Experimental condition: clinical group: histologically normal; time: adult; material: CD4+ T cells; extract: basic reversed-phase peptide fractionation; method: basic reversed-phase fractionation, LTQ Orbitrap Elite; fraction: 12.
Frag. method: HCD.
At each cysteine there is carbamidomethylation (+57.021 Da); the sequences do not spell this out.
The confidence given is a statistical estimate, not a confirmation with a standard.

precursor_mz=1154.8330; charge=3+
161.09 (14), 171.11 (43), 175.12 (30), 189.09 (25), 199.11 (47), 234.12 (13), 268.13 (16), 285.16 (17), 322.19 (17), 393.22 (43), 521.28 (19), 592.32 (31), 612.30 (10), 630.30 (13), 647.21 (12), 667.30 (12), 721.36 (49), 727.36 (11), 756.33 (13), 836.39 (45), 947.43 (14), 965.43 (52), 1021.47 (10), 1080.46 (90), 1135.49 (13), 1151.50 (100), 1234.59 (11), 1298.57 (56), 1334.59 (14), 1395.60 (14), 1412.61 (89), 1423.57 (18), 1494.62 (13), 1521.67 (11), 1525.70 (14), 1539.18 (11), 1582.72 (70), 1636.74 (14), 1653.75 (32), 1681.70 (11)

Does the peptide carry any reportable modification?
No modification to report.

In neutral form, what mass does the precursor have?
3461.477 Da, calculated as (m/z − 1.00728) × 3.

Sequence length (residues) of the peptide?
31 residues in total.

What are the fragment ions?
161.09 = a2 | 171.11 = int(GL) | 175.12 = y1 | 189.09 = b2 | 199.11 = int(TP) | 268.13 = b3-H2O | 285.16 = int(GLN) | 322.19 = y2 | 393.22 = y3 | 521.28 = y4 | 592.32 = y5 | 630.30 = int(PFFHT) | 721.36 = y6 | 727.36 = int(PTPFFH) | 836.39 = y7 | 947.43 = y8-H2O | 965.43 = y8 | 1080.46 = y9 | 1151.50 = y10 | 1234.59 = b11 | 1298.57 = y11 | 1412.61 = y12 | 1521.67 = b14 | 1525.70 = y13 | 1582.72 = y14 | 1653.75 = y15 | 1681.70 = b15

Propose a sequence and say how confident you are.
STPTPFFHTFAGDDCQAGLNFADEDEAQAFR
Assignment confidence: near certain, 99%